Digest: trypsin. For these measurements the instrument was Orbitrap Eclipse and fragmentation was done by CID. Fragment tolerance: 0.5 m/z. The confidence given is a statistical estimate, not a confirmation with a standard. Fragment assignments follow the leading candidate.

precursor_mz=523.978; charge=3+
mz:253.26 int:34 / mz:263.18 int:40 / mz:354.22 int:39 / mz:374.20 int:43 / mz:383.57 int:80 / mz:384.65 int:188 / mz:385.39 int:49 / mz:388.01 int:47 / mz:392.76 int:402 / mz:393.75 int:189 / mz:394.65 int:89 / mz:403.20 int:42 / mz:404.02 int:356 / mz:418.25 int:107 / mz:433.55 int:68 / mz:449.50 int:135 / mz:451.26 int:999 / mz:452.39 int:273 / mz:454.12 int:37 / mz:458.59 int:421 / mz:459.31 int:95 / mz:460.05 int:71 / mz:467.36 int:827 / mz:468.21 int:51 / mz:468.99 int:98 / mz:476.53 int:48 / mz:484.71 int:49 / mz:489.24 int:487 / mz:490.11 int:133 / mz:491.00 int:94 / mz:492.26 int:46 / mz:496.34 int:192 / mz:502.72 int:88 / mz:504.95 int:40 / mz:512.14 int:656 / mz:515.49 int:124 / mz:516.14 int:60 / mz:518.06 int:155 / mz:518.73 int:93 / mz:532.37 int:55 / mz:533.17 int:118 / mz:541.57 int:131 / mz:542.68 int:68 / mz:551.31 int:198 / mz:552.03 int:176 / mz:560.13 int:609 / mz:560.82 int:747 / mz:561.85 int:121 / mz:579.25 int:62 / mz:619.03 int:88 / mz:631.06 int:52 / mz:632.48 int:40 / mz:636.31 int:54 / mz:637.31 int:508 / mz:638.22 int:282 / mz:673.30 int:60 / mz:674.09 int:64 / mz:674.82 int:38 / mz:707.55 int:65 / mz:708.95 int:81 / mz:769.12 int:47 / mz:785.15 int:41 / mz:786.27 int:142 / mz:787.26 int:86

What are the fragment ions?
y1 +K[TMTpro] 451.26, y3 +DA 637.31, y4^2 +M[Oxidation] 392.76, y5^2 +L 449.50, y7^2 +PS 541.57, b1 +[TMTpro]-L 418.25, b2 +A 489.24, b4 +PS 673.30, b5 +L 786.27, b6^2 +M[Oxidation] 467.36, b8^2 +DA 560.13, b8-18^2 551.31, parent-18^3 518.06, y1+i 452.39, b2+i 490.11, y3+i 638.22, b5+i 787.26

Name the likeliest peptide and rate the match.
[TMTpro]-LAPSLM[Oxidation]DAK[TMTpro]
Est. probability: 0.95

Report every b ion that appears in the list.
b1, b2, b4, b5, b6 and b8.

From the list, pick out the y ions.
y1, y3, y4, y5 and y7.

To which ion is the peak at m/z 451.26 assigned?
m/z 451.26 is labelled y1, which refers to the last residue (K), charge 1+.

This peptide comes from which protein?
Glycine N-acyltransferase-like protein Keg1 (Keg1, Q9DCY0), residues 142 to 150.